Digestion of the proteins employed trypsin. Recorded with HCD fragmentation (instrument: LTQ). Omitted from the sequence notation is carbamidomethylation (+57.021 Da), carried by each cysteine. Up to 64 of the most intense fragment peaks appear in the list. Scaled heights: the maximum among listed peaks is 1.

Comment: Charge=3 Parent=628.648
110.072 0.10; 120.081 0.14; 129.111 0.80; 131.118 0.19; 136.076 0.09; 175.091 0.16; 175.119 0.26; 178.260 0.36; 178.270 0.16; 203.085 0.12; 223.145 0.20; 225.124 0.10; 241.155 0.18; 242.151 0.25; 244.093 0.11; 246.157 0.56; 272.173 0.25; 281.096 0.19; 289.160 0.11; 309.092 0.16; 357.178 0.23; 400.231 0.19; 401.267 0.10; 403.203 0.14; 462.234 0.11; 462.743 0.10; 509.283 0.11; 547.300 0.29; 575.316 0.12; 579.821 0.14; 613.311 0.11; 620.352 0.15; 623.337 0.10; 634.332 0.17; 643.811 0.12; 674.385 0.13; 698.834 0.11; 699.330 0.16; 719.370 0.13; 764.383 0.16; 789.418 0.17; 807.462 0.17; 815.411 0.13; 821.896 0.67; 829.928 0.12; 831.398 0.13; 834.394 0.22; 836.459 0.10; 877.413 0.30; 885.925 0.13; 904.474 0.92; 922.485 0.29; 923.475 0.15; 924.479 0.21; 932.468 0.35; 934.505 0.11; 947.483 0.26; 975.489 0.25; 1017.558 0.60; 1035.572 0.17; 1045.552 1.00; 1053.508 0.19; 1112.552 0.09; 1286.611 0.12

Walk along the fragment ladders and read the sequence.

Taking the precursor at m/z 628.648 with its charge of 3+, we get a neutral mass of 1882.922 Da.

The y ladder begins at 19.018 (water plus a proton) and is read from the C-terminus:
y1 175.119: +156.101 = R
y2 246.157: +71.038 = A
y4 462.234: +216.077 = maybe D + T, or E + S; order not shown
y5 575.316: +113.082 = L/I
y6 674.385: +99.069 = V
y7 789.418: +115.033 = D
y8 975.489: +186.071 = W
y9 1112.552: +137.063 = H
y11 1286.611: +174.059 = tentatively S + S
Step from the final y ion to the whole peptide (MH+): 597.32 = residues left unassigned

With a proton (1.007) as the starting point, the b ladder from the N-terminus reads:
b2 242.151: +241.144 = maybe L/I + Q; order not shown
b3 357.178: +115.027 = D

Given the precursor mass, the b ion at 357.178 and the y ion at 1286.611 break bonds that are 241.15 apart: maybe L/I + Q; order not shown

Reading, N- to C-terminus: [241.144]D[241.15][174.059]HWDVL[216.077]AR (unresolved stretches are given as masses). Leu and Ile weigh the same, so both are written L.

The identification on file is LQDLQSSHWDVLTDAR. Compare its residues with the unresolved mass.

241.144 = LQ (calculated 241.143)
241.15 = LQ (calculated 241.143)
174.059 = SS (calculated 174.064)
216.077 = TD (calculated 216.075)
Total: 1882.917 Da calculated, 1882.922 Da from the precursor.

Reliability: 99%
Peak identities: {"y1": 175.12, "y2": 246.16, "y4": 462.23, "y5": 575.32, "y6": 674.39, "y7": 789.42, "y8": 975.49, "y9": 1112.55, "y11": 1286.61, "y11++": 643.81, "y13++": 764.38, "y14++": 821.90, "y15++": 885.93, "b2": 242.15, "b3": 357.18, "y12-H2O++": 698.83, "y12-NH3++": 699.33, "y15-NH3++": 877.41, "b2-NH3": 225.12, "immonium H": 110.07}